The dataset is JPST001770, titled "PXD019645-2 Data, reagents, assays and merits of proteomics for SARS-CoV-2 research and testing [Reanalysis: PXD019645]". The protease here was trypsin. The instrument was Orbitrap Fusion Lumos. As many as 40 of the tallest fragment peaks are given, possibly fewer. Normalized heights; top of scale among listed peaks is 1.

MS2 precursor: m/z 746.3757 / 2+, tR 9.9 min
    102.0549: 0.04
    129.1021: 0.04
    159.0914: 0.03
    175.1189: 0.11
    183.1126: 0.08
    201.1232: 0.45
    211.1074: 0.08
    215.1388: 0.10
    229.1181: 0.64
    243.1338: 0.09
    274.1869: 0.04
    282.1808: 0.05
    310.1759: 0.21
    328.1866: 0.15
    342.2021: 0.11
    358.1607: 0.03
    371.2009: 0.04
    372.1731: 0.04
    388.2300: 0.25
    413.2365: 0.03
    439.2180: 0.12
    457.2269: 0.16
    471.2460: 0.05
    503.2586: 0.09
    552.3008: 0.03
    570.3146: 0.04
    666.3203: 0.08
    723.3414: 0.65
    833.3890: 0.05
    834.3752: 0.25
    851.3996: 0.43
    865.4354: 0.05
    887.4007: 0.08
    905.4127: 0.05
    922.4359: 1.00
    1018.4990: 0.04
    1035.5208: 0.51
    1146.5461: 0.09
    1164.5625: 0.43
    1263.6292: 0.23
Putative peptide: EVVELAQGYDNVR, very strong
Modifications: none
Chemical formula: C64H102N18O23
Monoisotopic mass: 1490.7365 Da
Explained intensity: 94%
Cleavages seen: 11 of 12
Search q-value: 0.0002
Neutral mass: 1490.737 Da
Annotation:
mz,ion
175.1189,y1
274.1869,y2
388.2300,y3
503.2586,y4
666.3203,y5
723.3414,y6
851.3996,y7
922.4359,y8
1035.5208,y9
1164.5625,y10
1263.6292,y11
229.1181,b2
328.1866,b3
457.2269,b4
570.3146,b5
371.2009,y3-17
833.3890,y7-18
834.3752,y7-17
905.4127,y8-17
1018.4990,y9-17
1146.5461,y10-18
211.1074,b2-18
310.1759,b3-18
439.2180,b4-18
552.3008,b5-18
102.0549,a1
201.1232,a2
215.1388,internal EL-28
243.1338,internal EL
342.2021,internal VEL
413.2365,internal VELA